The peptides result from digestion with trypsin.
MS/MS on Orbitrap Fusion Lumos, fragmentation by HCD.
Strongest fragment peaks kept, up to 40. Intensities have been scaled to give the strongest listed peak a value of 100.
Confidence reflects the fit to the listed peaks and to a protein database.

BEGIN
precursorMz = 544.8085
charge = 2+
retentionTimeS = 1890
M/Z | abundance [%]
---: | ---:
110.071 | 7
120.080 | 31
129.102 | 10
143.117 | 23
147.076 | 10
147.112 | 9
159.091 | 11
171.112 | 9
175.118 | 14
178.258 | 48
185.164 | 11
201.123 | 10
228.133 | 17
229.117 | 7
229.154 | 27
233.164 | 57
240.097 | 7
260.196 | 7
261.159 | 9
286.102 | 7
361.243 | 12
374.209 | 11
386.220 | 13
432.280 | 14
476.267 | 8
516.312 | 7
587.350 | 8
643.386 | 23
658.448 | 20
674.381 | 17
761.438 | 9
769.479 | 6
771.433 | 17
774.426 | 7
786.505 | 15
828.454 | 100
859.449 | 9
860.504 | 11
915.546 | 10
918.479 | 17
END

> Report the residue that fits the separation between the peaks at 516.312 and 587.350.
A difference of 71.038 is observed; it matches alanine (A), residue mass 71.037.

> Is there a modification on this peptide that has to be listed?
Negative.

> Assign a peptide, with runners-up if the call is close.
FIGPSAEVIR (almost certain, 99%)

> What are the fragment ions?
120.080: imm F
143.117: internal-IG-CO
171.112: internal-IG
175.118: y1
201.123: internal-EV-CO
229.117: internal-EV
233.164: a2
261.159: b2
386.220: y7++
516.312: y4
587.350: y5
674.381: y6
771.433: y7
828.454: y8
Likely co-fragmented peptide: SSEQILATLK, charge 2, m/z 545.31; its peaks: y1 147.112, y2 260.196, y3 361.243, y4 432.280, y6 658.448, y7 786.505, y8 915.546